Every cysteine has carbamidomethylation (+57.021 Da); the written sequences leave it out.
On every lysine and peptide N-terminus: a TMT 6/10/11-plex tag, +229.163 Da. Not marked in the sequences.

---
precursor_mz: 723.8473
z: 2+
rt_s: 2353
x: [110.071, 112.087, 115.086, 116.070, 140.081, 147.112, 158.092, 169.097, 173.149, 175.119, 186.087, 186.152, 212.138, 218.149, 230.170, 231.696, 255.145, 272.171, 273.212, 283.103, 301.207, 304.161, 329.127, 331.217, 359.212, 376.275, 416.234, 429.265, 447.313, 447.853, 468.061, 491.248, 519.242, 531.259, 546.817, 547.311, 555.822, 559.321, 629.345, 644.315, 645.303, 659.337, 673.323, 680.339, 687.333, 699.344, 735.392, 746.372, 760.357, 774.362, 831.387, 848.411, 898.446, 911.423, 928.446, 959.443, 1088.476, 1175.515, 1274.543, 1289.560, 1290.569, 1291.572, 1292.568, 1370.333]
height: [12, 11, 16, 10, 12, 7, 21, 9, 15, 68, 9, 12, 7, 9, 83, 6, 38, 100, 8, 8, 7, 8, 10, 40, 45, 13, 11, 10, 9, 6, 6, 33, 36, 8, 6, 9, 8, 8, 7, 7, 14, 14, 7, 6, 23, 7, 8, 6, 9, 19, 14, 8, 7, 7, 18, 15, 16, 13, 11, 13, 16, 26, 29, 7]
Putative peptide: ECPASGQSEPR (99%)
PTMs: only the fixed ones; Chemical formula: C55[13C]4H96N17[15N]O22S; Mass error: +2.0 ppm; Intensity explained: 63%; Bond coverage: 8 of 10; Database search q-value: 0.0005; Source protein: Trimethylguanosine synthase (TGS1, Q96RS0); Protein's organism: Homo sapiens
Fragment matches: 112.087 -> immonium R-NH3 | 158.092 -> y1-NH3+ | 169.097 -> internal PA | 175.119 -> y1+ | 186.087 -> internal GQ | 230.170 -> whole tag | 255.145 -> y2-NH3+ | 272.171 -> y2+ | 329.127 -> internal CPA | 331.217 -> a1+ | 359.212 -> b1+ | 491.248 -> a2+ | 519.242 -> b2+ | 659.337 -> a4+ | 673.323 -> y6+ | 687.333 -> b4+ | 746.372 -> a5+ | 760.357 -> y7+ | 774.362 -> b5+ | 831.387 -> b6+ | 911.423 -> y9-NH3+ | 928.446 -> y9+ | 959.443 -> b7+ | 1088.476 -> y10+ | 1175.515 -> b9+

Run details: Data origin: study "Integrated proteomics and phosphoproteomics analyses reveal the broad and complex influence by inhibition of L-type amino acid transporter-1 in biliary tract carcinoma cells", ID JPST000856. Species: Homo sapiens. Conditions of this sample: strain: KKU-055; material: biliary tract cancer cells; extract: whole proteome. Proteolysis: trypsin. Source instrument: Q Exactive.